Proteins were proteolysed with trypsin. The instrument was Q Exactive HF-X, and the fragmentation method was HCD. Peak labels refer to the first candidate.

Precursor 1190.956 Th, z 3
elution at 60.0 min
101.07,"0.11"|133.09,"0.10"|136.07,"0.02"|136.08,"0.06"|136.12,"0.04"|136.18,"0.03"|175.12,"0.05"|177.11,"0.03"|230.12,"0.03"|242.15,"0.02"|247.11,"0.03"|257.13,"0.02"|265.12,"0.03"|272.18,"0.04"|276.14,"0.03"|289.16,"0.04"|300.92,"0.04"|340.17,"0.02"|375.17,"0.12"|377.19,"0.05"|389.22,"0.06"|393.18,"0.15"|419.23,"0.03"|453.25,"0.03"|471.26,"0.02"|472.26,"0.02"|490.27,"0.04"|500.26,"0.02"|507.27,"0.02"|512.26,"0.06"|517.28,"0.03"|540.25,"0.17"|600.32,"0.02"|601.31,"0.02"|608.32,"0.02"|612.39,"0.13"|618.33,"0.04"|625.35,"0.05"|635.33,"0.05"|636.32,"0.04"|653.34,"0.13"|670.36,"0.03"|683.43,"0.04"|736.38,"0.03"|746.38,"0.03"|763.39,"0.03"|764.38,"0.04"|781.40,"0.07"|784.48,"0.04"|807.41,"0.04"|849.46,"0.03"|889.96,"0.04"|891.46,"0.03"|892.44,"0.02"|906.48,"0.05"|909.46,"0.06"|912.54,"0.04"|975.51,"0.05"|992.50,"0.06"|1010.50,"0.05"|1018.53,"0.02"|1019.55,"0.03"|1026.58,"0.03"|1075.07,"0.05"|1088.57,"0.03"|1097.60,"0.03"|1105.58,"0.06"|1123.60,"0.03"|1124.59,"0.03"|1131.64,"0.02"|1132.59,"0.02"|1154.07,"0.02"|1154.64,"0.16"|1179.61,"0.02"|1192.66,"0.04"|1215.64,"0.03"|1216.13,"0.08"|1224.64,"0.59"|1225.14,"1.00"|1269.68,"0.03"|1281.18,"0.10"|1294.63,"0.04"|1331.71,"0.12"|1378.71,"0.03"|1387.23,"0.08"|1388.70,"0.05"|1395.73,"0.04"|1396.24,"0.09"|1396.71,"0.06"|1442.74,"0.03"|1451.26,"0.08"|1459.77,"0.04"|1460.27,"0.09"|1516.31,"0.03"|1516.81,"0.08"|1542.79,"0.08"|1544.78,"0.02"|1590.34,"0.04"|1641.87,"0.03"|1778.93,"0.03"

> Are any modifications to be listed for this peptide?
Reportable modification: yes; carbamidomethylation on C19.

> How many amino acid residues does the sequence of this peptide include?
Residue count: 33.

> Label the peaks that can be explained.
- imm Q, 101.07
- imm Y, 136.08
- y1, 175.12
- int TQ, 230.12
- int LQ, 242.15
- b2-H2O, 247.11
- int QQ, 257.13
- b2, 265.12
- int QF, 276.14
- y2, 289.16
- b3-H2O, 375.17
- int TQF, 377.19
- int QFL, 389.22
- b3, 393.18
- int LQQT, 471.26
- int TQFL, 490.27
- a4, 512.26
- int QFLQ, 517.28
- b4, 540.25
- y5, 612.39
- a5, 625.35
- b5-H2O, 635.33
- b5-NH3, 636.32
- b5, 653.34
- y6, 683.43
- b6-H2O, 763.39
- b6-NH3, 764.38
- b6, 781.40
- y7, 784.48
- y17^2+, 889.96
- b7-H2O, 891.46
- b7-NH3, 892.44
- b7, 909.46
- y9, 912.54
- b8-H2O, 992.50
- b8, 1010.50
- y20^2+, 1018.53
- y10, 1026.58
- y21^2+, 1075.07
- b9-H2O, 1105.58
- b9, 1123.60
- y22^2+, 1132.59
- y12, 1154.64
- y24-H2O^2+, 1215.64
- y24-NH3^2+, 1216.13
- y24^2+, 1224.64
- y24^2+ M+1, 1225.14
- y13, 1269.68
- y25^2+, 1281.18
- y26^2+, 1331.71
- y27-NH3^2+, 1387.23
- y27^2+, 1395.73
- y27^2+ M+1, 1396.24
- y28-NH3^2+, 1451.26
- y28^2+, 1459.77
- y28^2+ M+1, 1460.27
- y29^2+, 1516.31
- y29^2+ M+1, 1516.81
- y15, 1542.79
- y16, 1641.87
- y17, 1778.93

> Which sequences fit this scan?
1. YTQFLQQTIPSDLSGLHVC(cam)LDGANGATAPLLNR: secure, 99%

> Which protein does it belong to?
Phosphoglucosamine mutase (glmM, A0A2R7ZWE5, Carnobacterium divergens), residues 162 to 194.

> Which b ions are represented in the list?
b2, b3, b4, b5, b6, b7, b8 and b9.

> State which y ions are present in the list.
y1, y2, y5, y6, y7, y9, y10, y12, y13, y15, y16, y17, y20, y21, y22, y24, y25, y26, y27, y28 and y29.